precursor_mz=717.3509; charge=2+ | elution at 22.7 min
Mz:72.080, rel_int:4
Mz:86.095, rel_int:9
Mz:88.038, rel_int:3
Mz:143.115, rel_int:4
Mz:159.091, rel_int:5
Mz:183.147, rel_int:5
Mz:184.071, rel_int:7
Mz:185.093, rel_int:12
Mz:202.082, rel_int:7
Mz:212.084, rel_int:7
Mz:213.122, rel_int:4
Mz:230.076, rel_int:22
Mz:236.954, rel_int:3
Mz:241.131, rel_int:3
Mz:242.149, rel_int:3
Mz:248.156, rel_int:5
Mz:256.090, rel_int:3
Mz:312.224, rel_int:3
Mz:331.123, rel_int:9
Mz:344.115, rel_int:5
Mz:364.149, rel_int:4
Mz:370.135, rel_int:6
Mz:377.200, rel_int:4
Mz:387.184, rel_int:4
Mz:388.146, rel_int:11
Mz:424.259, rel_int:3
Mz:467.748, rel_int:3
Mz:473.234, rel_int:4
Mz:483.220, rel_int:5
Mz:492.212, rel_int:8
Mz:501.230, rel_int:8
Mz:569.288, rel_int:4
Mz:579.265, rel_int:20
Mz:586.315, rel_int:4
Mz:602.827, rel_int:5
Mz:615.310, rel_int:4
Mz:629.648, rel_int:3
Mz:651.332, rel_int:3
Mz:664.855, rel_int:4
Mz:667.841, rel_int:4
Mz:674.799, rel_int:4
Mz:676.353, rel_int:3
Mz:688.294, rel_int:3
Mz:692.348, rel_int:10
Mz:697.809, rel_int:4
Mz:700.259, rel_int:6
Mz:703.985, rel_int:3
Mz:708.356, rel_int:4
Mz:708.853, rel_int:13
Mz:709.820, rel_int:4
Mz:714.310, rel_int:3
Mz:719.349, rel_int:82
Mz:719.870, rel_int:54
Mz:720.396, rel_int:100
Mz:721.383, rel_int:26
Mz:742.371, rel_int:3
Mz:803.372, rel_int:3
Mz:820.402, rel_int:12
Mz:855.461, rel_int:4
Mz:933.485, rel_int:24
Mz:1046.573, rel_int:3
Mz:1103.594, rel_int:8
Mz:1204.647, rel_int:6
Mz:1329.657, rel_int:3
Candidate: NDTGILQLSDETK, probability 0.90
PTMs: none
Calculated monoisotopic mass: 1432.7046 Da
Matched intensity: 35%
Bonds covered: 9 of 12
Matched peaks: 933.49: y8 | 230.08: b2 | 579.27: y5 | 708.85: prec-NH3++ | 820.40: y7 | 388.15: b4 | 692.35: y6 | 331.12: b3 | 86.10: imm. L/I | 501.23: b5 | 1103.59: y10 | 202.08: a2 | 1204.65: y11 | 370.14: b4-H2O | 483.22: b5-H2O | 602.83: y11++ | 248.16: y2 | 708.36: prec-H2O++ | 377.20: y3 | 473.23: a5 | 855.46: b8 | 387.18: int DTGI | 1046.57: y9 | 803.37: y7-NH3 | 88.04: imm. D | 742.37: b7 | 651.33: y12-H2O++

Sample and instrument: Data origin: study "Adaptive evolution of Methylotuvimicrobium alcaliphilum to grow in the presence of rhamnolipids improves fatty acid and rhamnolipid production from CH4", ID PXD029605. The sample originates from Methylotuvimicrobium alcaliphilum 20Z. Conditions of this sample: material: cells; medium: Pi medium with methane. The peptides result from digestion with trypsin. Measured on 6550 iFunnel Q-TOF LC/MS.